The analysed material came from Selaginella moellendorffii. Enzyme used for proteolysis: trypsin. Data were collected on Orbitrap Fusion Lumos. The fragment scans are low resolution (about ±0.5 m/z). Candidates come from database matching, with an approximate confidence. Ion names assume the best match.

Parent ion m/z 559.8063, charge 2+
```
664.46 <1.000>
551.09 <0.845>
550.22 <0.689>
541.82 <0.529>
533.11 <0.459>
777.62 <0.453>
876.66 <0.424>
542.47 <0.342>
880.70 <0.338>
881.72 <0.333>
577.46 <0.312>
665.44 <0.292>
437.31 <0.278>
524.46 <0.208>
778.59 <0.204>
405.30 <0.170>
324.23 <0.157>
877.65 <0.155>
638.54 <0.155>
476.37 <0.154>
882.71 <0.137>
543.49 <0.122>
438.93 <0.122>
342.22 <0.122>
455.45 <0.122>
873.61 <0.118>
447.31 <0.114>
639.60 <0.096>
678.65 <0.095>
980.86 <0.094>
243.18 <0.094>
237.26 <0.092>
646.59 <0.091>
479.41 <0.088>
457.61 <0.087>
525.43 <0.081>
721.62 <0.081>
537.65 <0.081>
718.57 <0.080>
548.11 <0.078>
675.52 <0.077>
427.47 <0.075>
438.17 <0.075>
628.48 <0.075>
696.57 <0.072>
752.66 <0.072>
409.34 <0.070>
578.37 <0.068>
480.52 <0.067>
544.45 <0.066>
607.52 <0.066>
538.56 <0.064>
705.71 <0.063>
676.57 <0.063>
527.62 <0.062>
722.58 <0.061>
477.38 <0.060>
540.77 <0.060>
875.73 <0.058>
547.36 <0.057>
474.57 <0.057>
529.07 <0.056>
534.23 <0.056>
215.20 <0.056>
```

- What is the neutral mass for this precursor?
  From (m/z − 1.00728) × 2 we get 1117.598 Da.

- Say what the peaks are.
  y3 405.30, y4 476.37, y5 577.46, y6 664.46, y7 777.62, y8 876.66, y8^2+ 438.93, b2 243.18, b3 342.22, b4 455.45, b5 542.47, b3-H2O 324.23, b4-H2O 437.31, b5-H2O 524.46, b7-H2O 696.57, a2 215.20, a4 427.47, prec-H2O^2+ 551.09, b4-H2O isotope 438.17, y4 isotope 477.38, b5-H2O isotope 525.43, b5 isotope 543.49, y5 isotope 578.37, y6 isotope 665.44, y7 isotope 778.59, y8 isotope 877.65

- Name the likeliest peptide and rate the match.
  {"EIVLSTATER": "very strong"}

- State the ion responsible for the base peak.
  m/z 664.46 corresponds to y6, i.e. the last 6 residues (STATER), charge 1+.

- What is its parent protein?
  Uncharacterized protein (SELMODRAFT_414066, D8RRI8), residues 396 to 405; number of other genes with the same peptide: 1.

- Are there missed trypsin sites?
  None were missed.